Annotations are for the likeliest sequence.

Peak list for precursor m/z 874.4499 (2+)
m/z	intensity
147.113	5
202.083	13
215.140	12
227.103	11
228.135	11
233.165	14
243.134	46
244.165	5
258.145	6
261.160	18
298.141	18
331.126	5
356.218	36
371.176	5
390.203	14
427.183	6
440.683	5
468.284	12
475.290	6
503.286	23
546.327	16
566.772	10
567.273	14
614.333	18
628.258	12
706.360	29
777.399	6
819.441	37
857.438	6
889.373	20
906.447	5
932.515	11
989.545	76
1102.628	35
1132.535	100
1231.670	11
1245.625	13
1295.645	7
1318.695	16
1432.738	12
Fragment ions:
ion	m/z
y1	147.113
y2-NH3	258.145
b3-H2O	298.141
internal NSE	331.126
y5	546.327
b6-H2O	628.258
y6	706.360
y7	819.441
y8	932.515
y9	989.545
y10	1102.628
y11	1231.670
y12	1318.695
y13	1432.738
Top candidate: DSINSEIGILC(cam)SALQK (99%)
Chemical formula: C73H126N20O27S
Share of listed intensity explained: 40%
Backbone bonds with an ion: 10 of 15
Protein match: Phenylalanine-4-hydroxylase (PAH, P00439)
Location: 435-450
Measured neutral mass: 1746.885 Da

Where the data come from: Taxonomy: Homo sapiens. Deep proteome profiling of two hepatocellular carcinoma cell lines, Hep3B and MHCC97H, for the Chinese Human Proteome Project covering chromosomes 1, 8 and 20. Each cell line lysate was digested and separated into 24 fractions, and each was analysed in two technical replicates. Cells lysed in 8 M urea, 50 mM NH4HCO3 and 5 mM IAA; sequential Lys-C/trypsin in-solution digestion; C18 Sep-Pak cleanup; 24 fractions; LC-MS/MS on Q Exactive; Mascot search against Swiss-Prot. The sample: run type: fraction series; strain: Hep3B; material: cells; health: hepatocellular carcinoma; method: Q Exactive, data-dependent LC-MS/MS; fraction: fraction 8. Note that fragmentation was by HCD.